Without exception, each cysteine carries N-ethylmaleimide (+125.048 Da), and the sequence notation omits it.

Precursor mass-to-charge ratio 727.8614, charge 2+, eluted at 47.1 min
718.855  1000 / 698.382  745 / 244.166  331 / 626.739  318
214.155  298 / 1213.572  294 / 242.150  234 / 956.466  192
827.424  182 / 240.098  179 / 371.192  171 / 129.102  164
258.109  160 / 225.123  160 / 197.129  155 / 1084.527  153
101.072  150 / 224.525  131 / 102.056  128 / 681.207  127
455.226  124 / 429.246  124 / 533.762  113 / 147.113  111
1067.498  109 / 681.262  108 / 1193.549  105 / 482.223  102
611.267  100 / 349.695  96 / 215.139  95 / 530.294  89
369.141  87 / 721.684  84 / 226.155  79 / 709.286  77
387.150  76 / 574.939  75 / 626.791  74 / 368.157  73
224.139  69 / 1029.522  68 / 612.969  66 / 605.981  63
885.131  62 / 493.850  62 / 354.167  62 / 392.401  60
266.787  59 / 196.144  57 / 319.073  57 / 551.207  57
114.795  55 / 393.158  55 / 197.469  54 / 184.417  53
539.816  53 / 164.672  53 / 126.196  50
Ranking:
1) QLEQEEPATGQPK | 99%
PTMs: none
Elemental formula: C61H99N17O24
Monoisotopic mass: 1453.7049 Da
Cleavages seen: 9 of 12
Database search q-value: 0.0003
Source protein: LD18032p (CG17465, Q9VIK7)
Residues: 182-194
Fragment assignments: a1 101.072; E immonium 102.056; y1-H2O 129.102; y1 147.113; a2 214.155; b2-H2O 224.139; b2-NH3 225.123; y2-H2O 226.155; internal-EQ-H2O 240.098; b2 242.150; y2 244.166; internal-EQ 258.109; y7++ 349.695; b3-NH3 354.167; internal-EQE-H2O 369.141; b3 371.192; internal-EQE 387.150; y4 429.246; internal-PATGQ 455.226; b4-NH3 482.223; y5 530.294; y10-H2O++ 533.762; b5-NH3 611.267; y7 698.382; parent-H2O++ 718.855; y8 827.424; y9 956.466; y10-NH3 1067.498; y10 1084.527; b11-H2O 1193.549; y11 1213.572

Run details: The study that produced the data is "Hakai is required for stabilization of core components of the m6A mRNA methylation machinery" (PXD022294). Taxon: Drosophila melanogaster. Sample details: strain: S2R+; material: cells; genotype: control knockdown (lacZ dsRNA). Proteins were cut into peptides with trypsin. MS/MS on Q Exactive Plus, fragmentation by HCD.